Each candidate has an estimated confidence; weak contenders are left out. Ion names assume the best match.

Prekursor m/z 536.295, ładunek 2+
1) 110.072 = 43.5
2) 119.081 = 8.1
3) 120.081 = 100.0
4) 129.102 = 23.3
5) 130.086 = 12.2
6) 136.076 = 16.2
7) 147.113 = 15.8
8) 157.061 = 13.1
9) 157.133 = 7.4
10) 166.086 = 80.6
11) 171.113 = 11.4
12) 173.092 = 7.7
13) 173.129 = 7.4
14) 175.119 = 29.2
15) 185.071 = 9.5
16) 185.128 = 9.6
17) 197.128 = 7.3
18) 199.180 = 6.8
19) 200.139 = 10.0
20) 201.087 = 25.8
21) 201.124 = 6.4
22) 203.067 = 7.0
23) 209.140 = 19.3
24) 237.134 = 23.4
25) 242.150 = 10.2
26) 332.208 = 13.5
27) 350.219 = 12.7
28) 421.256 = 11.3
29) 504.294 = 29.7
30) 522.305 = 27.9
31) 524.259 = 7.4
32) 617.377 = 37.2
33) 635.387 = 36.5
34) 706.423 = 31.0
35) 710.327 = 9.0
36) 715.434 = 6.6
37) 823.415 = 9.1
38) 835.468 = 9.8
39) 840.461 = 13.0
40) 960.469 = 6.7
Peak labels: imm(H) 110.072, imm(F) 120.081, int(IA-CO) 157.133, y(1) 166.086, int(AT) 173.092, int(IA) 185.128, int(AE) 201.087, a(2) 209.140, b(2) 237.134, b(3)-H2O 332.208, b(3) 350.219, b(4) 421.256, b(5)-H2O 504.294, b(5) 522.305, b(6)-H2O 617.377, b(6) 635.387, b(7) 706.423, b(8) 835.468
Proposed sequence: HVIATLAEAF (firm)
PTMs: none; Molecular formula: C50H78N12O14; Cleavages seen: 8 of 9; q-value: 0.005

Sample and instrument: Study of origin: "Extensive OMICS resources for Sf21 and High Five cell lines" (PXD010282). Species in the dataset: Spodoptera frugiperda and Trichoplusia ni. Sample conditions: strain: Sf21; material: cells; extract: tryptic peptides, high pH reversed-phase prefractionated; method: MaxQuant Andromeda peak list, HCD FTMS. Cleavage enzyme: trypsin. The software merged each recognised isotope cluster into one peak at charge 1.